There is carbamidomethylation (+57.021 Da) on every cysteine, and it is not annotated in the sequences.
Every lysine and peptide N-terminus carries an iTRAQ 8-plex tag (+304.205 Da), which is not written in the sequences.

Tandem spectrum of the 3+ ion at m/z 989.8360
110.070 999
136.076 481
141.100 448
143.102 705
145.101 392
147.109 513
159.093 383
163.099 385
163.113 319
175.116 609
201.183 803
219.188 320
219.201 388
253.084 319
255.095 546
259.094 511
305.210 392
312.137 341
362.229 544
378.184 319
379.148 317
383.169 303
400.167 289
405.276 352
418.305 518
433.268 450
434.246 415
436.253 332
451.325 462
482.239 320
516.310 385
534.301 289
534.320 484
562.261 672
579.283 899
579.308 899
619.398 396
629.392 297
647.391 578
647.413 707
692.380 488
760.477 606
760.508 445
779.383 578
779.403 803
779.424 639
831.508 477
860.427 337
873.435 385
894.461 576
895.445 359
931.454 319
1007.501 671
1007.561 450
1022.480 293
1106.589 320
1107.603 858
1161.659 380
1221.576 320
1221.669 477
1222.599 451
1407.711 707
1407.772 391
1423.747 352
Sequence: GATIIASQDFDHWDVLDSLPSYGR
Assignment confidence: almost certain
Modified residues: only the fixed ones; Share of listed intensity explained: 44%; Bond coverage: 16 of 23; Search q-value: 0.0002; Source protein: Rhamnogalacturonase A/B/Epimerase-like pectate lyase domain-containing protein (Ahy_B06g080612, A0A444YIH8); Residues: 128-151; Species: Arachis hypogaea
Peak annotations: 175.116 is y1+, 482.239 is y4+, 579.283 is y5+, 692.380 is y6+, 779.403 is y7+, 1007.501 is y9+, 1106.589 is y10+, 1407.711 is y12+, 362.229 is b1+, 433.268 is b2+, 534.320 is b3+, 647.413 is b4+, 760.477 is b5+, 831.508 is b6+, 1161.659 is b9+, 1423.747 is b11+, 931.454 is b14++, 378.184 is y3-NH3+, 562.261 is y5-NH3+, 516.310 is b3-H2O+, 629.392 is b4-H2O+, 405.276 is a2+, 110.070 is imm(H), 136.076 is imm(Y), 159.093 is imm(W), 305.210 is whole tag

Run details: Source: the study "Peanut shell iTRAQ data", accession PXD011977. The biological source of the sample is Arachis hypogaea. Recorded for this sample: run type: fraction series; material: shell; extract: high-pH reversed-phase peptide fraction; itraq channels: mixed treatment conditions. Proteins were proteolysed with trypsin. Acquired on TripleTOF 5600.